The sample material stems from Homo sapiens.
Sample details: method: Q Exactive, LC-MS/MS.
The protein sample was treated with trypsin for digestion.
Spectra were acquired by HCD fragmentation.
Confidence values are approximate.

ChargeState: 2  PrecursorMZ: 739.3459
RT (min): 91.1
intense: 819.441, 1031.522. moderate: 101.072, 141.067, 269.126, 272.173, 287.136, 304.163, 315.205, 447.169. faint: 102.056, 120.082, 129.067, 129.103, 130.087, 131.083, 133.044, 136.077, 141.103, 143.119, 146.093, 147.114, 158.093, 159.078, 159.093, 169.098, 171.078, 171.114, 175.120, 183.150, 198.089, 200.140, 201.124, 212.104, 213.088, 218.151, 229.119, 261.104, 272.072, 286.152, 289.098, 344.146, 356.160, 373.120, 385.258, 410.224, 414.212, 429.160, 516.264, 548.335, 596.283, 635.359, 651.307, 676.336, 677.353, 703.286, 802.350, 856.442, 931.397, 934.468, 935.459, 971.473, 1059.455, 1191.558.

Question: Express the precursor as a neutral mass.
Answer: Result 1476.677 Da; calc: (m/z − 1.00728) × 2.

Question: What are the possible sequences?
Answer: GTQC(cam)PN(deam)PSSYIPR - 0.99

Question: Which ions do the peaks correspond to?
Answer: y1 +R 175.120, y2 +P 272.173, y3 +I 385.258, y5 +SY 635.359, y7 +PS 819.441, y7++ 410.224, y8 +N(deam) 934.468, y9 +P 1031.522, y9++ 516.264, y10 +C(cam) 1191.558, y10++ 596.283, b2 +GT 159.078, b3 +Q 287.136, b4 +C(cam) 447.169, y1-NH3 158.093, y11-H2O++ 651.307, b2-H2O 141.067, b3-H2O 269.126, b4-H2O 429.160, a2 131.083, internal PN(deam) 213.088, internal QC(cam)-CO 261.104, internal QC(cam) 289.098, internal C(cam)PN(deam) 373.120, immonium Q 101.072, immonium C(cam) 133.044, immonium Y 136.077

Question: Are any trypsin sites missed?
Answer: None were missed.

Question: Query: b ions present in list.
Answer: b2, b3 and b4.

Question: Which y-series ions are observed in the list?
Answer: y1, y2, y3, y5, y7, y8, y9 and y10.